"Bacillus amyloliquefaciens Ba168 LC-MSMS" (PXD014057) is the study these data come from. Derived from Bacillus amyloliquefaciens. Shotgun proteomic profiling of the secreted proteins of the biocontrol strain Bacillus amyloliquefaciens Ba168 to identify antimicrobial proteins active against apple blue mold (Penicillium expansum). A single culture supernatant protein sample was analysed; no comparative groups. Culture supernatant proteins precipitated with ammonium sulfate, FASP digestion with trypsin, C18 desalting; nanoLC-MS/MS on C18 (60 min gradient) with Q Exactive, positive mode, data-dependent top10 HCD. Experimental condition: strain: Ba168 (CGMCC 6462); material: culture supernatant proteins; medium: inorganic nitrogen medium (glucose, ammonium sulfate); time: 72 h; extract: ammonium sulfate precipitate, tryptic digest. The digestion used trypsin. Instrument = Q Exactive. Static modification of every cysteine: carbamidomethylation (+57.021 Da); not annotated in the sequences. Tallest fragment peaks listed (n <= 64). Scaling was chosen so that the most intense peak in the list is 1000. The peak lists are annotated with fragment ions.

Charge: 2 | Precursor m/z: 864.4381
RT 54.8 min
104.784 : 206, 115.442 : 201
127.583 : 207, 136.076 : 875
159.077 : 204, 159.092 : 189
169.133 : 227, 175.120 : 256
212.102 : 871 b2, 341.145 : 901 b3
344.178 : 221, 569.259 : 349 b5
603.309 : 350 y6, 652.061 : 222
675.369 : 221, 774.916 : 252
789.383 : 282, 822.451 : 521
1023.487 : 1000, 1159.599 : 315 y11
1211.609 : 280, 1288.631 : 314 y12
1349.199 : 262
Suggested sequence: PNEVEVMNIVGNVEGK (0.85) / something unlisted (0.15)
Error: +3.3 ppm | Matched intensity: 36% | Bond coverage: 5 of 15 | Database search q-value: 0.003 | Protein's organism: Bacillus amyloliquefaciens | Observed mass: 1726.862 Da | Residues whose order the peaks leave open: P1-N2, V6-V10, G11-K16